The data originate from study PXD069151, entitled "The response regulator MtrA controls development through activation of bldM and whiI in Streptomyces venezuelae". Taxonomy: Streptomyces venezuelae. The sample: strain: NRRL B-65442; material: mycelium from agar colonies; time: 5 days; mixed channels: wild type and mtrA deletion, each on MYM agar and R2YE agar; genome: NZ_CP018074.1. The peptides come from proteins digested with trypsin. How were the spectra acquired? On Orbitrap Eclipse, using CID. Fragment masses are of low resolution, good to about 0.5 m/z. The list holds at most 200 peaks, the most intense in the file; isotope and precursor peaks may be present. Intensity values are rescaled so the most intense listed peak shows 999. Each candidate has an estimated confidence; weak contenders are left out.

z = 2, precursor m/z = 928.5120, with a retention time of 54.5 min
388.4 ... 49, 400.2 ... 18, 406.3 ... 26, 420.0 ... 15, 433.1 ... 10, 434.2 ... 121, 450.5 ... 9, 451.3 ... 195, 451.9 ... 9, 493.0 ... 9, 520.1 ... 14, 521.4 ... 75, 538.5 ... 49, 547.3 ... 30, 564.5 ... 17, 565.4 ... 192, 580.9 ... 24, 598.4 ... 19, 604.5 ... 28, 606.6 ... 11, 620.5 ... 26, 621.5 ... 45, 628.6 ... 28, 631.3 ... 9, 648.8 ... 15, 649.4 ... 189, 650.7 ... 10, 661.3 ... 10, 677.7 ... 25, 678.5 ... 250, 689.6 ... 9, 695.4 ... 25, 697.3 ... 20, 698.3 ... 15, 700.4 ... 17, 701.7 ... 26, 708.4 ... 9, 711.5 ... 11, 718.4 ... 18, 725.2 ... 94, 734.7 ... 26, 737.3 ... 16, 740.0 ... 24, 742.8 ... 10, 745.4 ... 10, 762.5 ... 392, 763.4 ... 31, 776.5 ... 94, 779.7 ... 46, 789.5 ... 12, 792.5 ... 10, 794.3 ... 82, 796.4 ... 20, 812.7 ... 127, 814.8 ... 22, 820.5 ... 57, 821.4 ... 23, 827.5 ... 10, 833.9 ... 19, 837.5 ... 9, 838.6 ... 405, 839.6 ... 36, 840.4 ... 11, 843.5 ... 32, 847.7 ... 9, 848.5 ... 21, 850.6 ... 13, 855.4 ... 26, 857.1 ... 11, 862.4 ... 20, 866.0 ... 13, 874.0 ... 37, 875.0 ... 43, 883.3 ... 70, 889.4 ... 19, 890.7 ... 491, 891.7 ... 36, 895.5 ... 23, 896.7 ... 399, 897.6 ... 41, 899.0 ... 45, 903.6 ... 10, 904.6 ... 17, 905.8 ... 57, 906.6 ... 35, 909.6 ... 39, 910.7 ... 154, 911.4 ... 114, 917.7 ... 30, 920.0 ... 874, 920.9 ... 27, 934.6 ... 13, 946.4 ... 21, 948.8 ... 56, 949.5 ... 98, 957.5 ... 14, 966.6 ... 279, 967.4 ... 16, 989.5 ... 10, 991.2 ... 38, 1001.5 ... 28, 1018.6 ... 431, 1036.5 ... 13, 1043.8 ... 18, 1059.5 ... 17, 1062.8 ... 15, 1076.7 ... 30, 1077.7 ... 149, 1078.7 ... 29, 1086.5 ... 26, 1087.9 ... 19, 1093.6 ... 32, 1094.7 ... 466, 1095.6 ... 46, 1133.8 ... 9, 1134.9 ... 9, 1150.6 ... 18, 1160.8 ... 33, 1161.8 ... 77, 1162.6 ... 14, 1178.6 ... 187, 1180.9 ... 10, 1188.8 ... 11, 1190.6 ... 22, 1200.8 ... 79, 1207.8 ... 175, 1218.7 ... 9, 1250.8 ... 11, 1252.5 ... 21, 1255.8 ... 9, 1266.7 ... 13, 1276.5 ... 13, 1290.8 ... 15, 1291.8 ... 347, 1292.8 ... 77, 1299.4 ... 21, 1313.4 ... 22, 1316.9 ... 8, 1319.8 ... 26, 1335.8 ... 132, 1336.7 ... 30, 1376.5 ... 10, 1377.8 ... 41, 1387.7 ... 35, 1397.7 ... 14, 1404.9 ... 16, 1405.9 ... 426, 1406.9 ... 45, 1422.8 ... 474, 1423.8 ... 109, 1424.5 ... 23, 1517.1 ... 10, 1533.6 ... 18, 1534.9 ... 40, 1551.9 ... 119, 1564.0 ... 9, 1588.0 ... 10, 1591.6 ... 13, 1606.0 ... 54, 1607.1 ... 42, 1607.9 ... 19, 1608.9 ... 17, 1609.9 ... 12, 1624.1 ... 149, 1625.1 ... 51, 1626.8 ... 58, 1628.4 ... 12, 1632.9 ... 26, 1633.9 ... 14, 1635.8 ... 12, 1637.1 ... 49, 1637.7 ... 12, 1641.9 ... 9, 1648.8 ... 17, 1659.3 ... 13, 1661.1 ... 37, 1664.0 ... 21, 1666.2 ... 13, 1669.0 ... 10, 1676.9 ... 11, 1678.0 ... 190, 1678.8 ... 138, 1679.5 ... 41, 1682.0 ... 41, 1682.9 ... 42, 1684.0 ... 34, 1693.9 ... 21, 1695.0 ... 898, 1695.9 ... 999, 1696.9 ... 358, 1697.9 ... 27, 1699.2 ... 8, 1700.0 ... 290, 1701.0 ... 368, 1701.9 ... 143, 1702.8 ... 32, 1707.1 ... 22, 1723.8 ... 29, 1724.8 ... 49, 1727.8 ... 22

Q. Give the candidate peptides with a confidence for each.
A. (+304.21)-ESQIQQC(+57.02)LNK(+304.21) (prob. 99%)

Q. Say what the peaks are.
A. 406.3 = a1, 434.2 = b1, 451.3 = y1, 521.4 = b2, 565.4 = y2, 621.5 = a3, 649.4 = b3, 678.5 = y3, 762.5 = b4, 763.4 = b4 isotope, 820.5 = y4-18, 821.4 = y4-18 isotope, 838.6 = y4, 839.6 = y4 isotope, 890.7 = b5, 891.7 = b5 isotope, 920.0 = parent-18^2, 949.5 = y5-17, 966.6 = y5, 1001.5 = b6-17, 1018.6 = b6, 1076.7 = y6-18, 1077.7 = y6-17, 1078.7 = y6-17 isotope, 1094.7 = y6, 1095.6 = y6 isotope, 1178.6 = b7, 1207.8 = y7, 1291.8 = b8, 1292.8 = b8 isotope, 1335.8 = y8, 1336.7 = y8 isotope, 1377.8 = a9, 1387.7 = b9-18, 1405.9 = b9, 1406.9 = b9 isotope, 1422.8 = y9, 1423.8 = y9 isotope